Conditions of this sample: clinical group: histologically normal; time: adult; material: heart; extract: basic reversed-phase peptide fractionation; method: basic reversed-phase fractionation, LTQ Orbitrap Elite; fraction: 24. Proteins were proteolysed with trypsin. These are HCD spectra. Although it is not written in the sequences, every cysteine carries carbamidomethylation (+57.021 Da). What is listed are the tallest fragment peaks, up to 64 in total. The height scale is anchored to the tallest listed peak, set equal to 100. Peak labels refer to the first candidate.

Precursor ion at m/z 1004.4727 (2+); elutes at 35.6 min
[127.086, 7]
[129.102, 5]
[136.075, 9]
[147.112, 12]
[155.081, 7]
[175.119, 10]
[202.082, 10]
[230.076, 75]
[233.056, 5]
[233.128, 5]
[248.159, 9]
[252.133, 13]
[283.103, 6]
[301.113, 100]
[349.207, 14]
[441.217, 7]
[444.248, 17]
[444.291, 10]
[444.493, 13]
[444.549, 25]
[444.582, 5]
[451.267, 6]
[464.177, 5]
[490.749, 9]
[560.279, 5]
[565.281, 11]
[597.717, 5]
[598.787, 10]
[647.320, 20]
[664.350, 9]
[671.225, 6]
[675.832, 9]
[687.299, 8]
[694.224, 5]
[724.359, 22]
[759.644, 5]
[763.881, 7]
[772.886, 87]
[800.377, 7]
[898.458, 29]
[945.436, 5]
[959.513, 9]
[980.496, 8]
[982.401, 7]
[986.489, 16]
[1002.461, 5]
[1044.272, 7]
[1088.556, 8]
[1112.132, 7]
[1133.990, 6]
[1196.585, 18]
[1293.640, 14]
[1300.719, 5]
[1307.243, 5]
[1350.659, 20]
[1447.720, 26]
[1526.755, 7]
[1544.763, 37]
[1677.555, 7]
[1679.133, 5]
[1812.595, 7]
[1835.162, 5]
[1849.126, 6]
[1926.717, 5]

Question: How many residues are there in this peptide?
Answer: Residues: 19.

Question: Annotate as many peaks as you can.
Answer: {"147.112": "y1 +K", "248.159": "y2 +T", "349.207": "y3 +T", "565.281": "y5 +TD", "664.350": "y6 +V", "898.458": "y8 +PH", "1196.585": "y11 +PSN", "1293.640": "y12 +P", "647.320": "y12^2", "1350.659": "y13 +G", "675.832": "y13^2", "1447.720": "y14 +P", "724.359": "y14^2", "1544.763": "y15 +P", "772.886": "y15^2", "230.076": "b2 +(carb)-DA", "301.113": "b3 +A", "464.177": "b4 +Y", "129.102": "y1-18", "1526.755": "y15-18", "763.881": "y15-18^2", "283.103": "b3-18", "202.082": "a2", "127.086": "internal PG-28", "155.081": "internal PG", "252.133": "internal PPG", "136.075": "immonium Y"}

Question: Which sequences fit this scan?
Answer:
- (carb)-DAAYPPGPPSNPHVTDTTK | firm, 99%